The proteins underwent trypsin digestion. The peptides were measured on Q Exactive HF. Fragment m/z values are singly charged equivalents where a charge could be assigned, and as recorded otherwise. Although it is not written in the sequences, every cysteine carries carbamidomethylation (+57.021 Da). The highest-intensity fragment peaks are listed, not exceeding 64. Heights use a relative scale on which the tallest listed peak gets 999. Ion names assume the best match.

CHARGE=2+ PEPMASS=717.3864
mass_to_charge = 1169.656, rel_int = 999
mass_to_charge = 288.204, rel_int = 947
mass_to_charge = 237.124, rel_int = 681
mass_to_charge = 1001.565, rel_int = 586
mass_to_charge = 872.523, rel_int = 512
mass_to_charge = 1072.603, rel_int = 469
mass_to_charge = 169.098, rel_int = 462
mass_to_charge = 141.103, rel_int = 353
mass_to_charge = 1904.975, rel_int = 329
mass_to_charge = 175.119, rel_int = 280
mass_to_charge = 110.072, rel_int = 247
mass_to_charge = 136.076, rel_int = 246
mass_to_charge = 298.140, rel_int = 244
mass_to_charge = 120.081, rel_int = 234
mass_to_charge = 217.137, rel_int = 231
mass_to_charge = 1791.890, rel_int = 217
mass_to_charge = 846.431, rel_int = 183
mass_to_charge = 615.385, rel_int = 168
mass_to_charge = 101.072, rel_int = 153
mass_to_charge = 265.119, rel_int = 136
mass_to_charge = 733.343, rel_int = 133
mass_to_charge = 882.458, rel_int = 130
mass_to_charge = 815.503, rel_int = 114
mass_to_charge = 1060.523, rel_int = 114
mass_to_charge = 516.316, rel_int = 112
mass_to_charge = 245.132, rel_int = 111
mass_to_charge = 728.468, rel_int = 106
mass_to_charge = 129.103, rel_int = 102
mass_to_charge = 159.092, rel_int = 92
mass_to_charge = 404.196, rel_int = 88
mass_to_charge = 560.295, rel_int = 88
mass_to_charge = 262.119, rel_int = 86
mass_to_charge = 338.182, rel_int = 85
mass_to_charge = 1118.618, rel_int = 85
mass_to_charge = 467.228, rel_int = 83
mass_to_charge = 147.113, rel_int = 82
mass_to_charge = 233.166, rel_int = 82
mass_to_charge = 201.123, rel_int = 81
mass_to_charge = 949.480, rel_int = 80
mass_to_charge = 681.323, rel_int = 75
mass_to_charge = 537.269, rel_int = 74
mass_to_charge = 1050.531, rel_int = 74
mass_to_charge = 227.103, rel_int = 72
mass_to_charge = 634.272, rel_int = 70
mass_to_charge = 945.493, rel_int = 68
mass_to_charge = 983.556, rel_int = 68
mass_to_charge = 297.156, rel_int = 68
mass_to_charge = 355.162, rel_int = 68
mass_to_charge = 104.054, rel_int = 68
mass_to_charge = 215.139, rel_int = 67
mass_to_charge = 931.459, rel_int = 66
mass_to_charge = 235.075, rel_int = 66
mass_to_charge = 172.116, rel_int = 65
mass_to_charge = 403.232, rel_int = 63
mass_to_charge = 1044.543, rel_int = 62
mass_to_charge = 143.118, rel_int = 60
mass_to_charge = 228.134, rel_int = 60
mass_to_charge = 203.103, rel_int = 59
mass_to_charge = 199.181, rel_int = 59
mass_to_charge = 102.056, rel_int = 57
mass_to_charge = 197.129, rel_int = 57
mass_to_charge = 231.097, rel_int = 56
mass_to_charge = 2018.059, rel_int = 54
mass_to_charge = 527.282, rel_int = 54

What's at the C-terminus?
Arginine, symbol R.

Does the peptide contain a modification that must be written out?
No modification to report.

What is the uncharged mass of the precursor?
1432.758 Da, the result of (m/z minus 1.00728) times 2.

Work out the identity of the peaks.
175.119 -> y1 +R | 288.204 -> y2 +I | 403.232 -> y3 +D | 516.316 -> y4 +L | 615.385 -> y5 +V | 728.468 -> y6 +L | 815.503 -> y7 +S | 872.523 -> y8 +G | 1001.565 -> y9 +E | 1072.603 -> y10 +A | 1169.656 -> y11 +P | 265.119 -> b2 +TY | 983.556 -> y9-H2O | 237.124 -> a2 | 141.103 -> int(PA-CO) | 169.098 -> int(PA) | 201.123 -> int(SL) | 298.140 -> int(PAE) | 355.162 -> int(PAEG) | 102.056 -> immonium E | 136.076 -> immonium Y

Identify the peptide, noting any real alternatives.
TYPAEGSLVLDIR
Confidence: very high